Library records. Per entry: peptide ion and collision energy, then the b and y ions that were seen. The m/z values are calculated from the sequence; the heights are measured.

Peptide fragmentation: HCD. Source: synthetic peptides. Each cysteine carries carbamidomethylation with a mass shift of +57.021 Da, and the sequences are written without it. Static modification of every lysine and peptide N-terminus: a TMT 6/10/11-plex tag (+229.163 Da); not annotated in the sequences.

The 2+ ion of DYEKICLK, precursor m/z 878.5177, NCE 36
345.197	28	b1
376.276	45	y1
489.360	16	y2
497.784	3	b4++
508.260	10	b2
554.326	4	b5++
560.370	21	y5++
624.891	6	y6++
634.341	12	b6++
637.303	19	b3
649.390	41	y3
690.883	6	b7++
706.423	100	y7++
762.474	23	y4
994.561	36	b4
1107.645	27	b5
1119.732	14	y5
1248.775	8	y6
1267.676	14	b6
1380.760	12	b7
1411.838	13	y7

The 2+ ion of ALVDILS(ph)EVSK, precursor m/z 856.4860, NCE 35
301.207	43	b1
376.276	42	y1
414.291	39	b2
463.308	30	y2
513.360	37	b3
562.376	21	y3
628.387	100	b4
691.419	15	y4
741.471	31	b5
854.555	15	b6

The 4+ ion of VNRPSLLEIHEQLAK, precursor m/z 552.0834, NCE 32
300.195	12	b3++
376.276	44	y1
447.313	88	y2
463.612	38	b10+++
477.782	12	y6++
506.626	56	b11+++
534.324	25	y7++
549.312	100	b12+++
560.397	56	y3
569.843	100	b8++
587.007	25	b13+++
626.385	94	b9++
688.456	31	y4
694.914	44	b10++
759.435	25	b11++
803.972	6	y12++
817.498	19	y5
1251.762	6	b9

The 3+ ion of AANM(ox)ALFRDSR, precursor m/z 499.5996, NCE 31
175.119	5	y1
262.151	100	y2
301.207	2	b1
372.244	2	b2
377.178	3	y3
397.219	1	y6++
432.738	3	y7++
486.287	10	b3
618.324	68	b9++
633.323	3	b4
661.840	3	b10++
704.360	4	b5

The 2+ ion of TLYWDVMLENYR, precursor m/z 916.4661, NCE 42
175.119	79	y1
331.218	97	b1
338.182	19	y2
444.302	78	b2
452.225	46	y3
581.268	9	y4
607.365	51	b3
694.352	15	y5
793.445	13	b4
825.392	10	y6
908.472	100	b5
924.461	70	y7
1007.540	34	b6
1039.488	13	y8
1138.580	13	b7
1225.567	11	y9

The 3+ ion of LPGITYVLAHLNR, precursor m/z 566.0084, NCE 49
175.119	23	y1
270.156	13	y4++
289.162	10	y2
305.675	4	y5++
343.254	100	b1
402.246	21	y3
440.307	6	b2
497.328	78	b3
539.305	20	y4
610.342	16	y5
610.413	29	b4
711.460	35	b5
723.426	28	y6
822.494	9	y7
874.524	8	b6
973.592	2	b7
985.558	4	y8
1086.605	2	y9

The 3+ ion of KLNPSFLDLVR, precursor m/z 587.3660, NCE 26
175.119	16	y1
294.218	6	b1++
350.760	8	b2++
387.271	41	y3
407.781	47	b3++
456.308	2	b4++
473.771	5	y8++
499.824	7	b5++
502.298	1	y4
573.358	12	b6++
615.382	3	y5
629.900	4	b7++
687.413	100	b8++
700.512	1	b2
743.955	26	b9++
762.451	4	y6
793.490	17	b10++
814.555	4	b3
849.483	2	y7
946.536	20	y8
1060.579	4	y9
1173.663	2	y10